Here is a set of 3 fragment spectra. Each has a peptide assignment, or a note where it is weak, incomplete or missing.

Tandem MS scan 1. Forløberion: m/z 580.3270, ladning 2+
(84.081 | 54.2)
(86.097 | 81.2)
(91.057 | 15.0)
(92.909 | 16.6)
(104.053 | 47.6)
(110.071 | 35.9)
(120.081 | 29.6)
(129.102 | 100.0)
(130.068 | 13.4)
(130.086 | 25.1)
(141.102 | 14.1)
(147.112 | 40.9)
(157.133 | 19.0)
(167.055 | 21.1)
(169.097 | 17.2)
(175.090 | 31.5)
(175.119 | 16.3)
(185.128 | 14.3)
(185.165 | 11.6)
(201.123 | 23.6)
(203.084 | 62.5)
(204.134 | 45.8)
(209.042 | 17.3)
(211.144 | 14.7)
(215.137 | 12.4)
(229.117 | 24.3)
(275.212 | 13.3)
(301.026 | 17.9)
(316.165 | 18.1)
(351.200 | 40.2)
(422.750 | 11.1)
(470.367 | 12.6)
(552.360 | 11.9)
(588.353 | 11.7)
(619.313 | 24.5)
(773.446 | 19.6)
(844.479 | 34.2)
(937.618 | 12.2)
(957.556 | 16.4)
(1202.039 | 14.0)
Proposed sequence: MAIAANIAEKK [near certain, 99%]
Theoretical neutral mass: 1158.6431 Da | Mass error: -3.1 ppm | Intensity explained: 52% | Backbone bonds with an ion: 5 of 10 | Protein: YncE family protein (NITMOv2_4499, A0A0K2GIT7) | Taxon: Nitrospira moscoviensis
Ion assignments: 129.102 -> y1-H2O; 86.097 -> immonium L/I; 203.084 -> b2; 84.081 -> immonium K-NH3; 104.053 -> immonium M; 147.112 -> y1; 844.479 -> y8; 175.090 -> a2; 130.086 -> y1-NH3; 773.446 -> y7; 316.165 -> b3; 957.556 -> y9; 275.212 -> y2; 422.750 -> y8++

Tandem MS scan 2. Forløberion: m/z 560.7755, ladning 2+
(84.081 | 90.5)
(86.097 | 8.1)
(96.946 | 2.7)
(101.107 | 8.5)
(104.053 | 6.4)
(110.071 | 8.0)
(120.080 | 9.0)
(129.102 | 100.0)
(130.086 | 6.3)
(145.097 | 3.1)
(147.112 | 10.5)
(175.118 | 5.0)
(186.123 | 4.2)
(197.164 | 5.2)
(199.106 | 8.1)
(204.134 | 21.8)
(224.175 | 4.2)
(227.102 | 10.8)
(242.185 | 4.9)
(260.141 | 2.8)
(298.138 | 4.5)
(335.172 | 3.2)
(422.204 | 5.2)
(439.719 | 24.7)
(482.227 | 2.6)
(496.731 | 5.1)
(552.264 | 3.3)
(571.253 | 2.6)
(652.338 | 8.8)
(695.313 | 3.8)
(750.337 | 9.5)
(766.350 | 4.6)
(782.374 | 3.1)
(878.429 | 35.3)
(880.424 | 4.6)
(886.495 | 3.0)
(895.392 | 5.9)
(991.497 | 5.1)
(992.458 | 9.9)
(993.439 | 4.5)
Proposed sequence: KPEAC[Carbamidomethyl]LSMGK [near certain, 99%]
Theoretical neutral mass: 1119.5417 Da | Mass error: -4.6 ppm | Intensity explained: 65% | Backbone bonds with an ion: 8 of 9 | Protein: YncE family protein (NITMOv2_4499, A0A0K2GIT7) | Taxon: Nitrospira moscoviensis
Ion assignments: 129.102 -> y1-H2O; 84.081 -> immonium K-NH3; 204.134 -> y2; 147.112 -> y1; 992.458 -> y9; 101.107 -> a1; 86.097 -> immonium L/I; 104.053 -> immonium M; 130.086 -> y1-NH3; 895.392 -> y8; 422.204 -> y4; 496.731 -> y9++; 766.350 -> y7; 298.138 -> int(PEA); 186.123 -> y2-H2O; 695.313 -> y6; 552.264 -> precursor-NH3++; 335.172 -> y3; 571.253 -> int(PEAC[Carbamidomethyl]L)

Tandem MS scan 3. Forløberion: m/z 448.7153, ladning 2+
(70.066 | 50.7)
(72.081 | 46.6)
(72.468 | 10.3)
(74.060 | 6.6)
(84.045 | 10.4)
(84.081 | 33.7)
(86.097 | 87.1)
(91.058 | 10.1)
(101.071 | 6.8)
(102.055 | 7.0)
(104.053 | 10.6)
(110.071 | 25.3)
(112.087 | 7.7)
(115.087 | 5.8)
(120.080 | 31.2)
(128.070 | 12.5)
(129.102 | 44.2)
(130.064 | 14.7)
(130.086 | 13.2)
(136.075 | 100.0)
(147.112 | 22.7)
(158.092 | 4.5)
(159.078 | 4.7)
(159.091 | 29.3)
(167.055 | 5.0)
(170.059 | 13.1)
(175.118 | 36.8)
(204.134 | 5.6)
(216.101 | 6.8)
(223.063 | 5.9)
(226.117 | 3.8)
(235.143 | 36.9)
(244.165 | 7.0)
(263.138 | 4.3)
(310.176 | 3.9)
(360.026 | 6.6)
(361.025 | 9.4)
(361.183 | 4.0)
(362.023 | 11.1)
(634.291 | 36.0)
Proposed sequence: YVWSADR [toss-up, 60%]
Ion assignments: 136.075 -> immonium Y; 72.081 -> immonium V; 235.143 -> a2; 175.118 -> y1; 634.291 -> y5; 159.091 -> immonium W; 112.087 -> immonium R-NH3; 216.101 -> y4-NH3++; 158.092 -> y1-NH3; 263.138 -> b2; 361.183 -> y3

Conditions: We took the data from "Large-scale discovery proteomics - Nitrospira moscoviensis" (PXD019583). This one is from Nitrospira moscoviensis. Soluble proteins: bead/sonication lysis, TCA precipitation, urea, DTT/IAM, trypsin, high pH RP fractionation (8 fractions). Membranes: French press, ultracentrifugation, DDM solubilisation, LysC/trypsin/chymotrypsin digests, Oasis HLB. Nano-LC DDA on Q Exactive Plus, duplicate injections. Sample conditions: run type: fraction series; strain: M-1; genome: NZ_CP011801.1; material: cells; medium: NOB mineral salts medium with nitrite; setting: membrane bioreactor, steady state; extract: soluble protein fraction, high pH reversed-phase fractionated; fraction: high pH fraction 3. Digest: trypsin.